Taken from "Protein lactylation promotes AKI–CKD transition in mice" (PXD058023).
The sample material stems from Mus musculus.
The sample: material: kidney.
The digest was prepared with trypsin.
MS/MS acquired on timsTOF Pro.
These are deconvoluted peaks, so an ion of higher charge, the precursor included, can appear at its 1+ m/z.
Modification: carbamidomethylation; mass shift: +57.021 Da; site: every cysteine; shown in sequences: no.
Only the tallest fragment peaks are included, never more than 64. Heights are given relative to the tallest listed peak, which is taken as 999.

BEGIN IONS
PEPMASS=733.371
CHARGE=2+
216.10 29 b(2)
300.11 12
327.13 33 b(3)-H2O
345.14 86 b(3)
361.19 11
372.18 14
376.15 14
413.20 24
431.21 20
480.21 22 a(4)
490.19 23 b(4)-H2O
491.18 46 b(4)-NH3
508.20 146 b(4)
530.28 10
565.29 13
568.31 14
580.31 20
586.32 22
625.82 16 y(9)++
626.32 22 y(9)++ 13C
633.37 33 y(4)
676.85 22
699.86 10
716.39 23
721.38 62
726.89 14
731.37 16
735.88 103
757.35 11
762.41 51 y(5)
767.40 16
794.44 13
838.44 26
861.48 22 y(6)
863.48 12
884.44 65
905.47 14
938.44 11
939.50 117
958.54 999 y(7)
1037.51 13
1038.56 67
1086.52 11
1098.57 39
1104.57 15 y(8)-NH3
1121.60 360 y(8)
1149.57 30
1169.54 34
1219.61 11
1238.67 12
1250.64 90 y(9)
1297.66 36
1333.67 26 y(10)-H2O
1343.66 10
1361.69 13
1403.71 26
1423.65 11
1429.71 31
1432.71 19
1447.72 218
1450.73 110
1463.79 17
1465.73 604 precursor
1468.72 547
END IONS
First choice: NTEYPVEK[+86.0368]LMR
ID confidence: good
PTMs: hydroxyisobutyrylation on K8 | Elemental formula: C64H104N16O21S | Theoretical neutral mass: 1464.7283 Da | Intensity explained: 57% | Bond coverage: 6 of 10 | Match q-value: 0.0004 | Source protein: Medium-chain specific acyl-CoA dehydrogenase, mitochondrial (Acadm, P45952) | Measured neutral mass: 1464.727 Da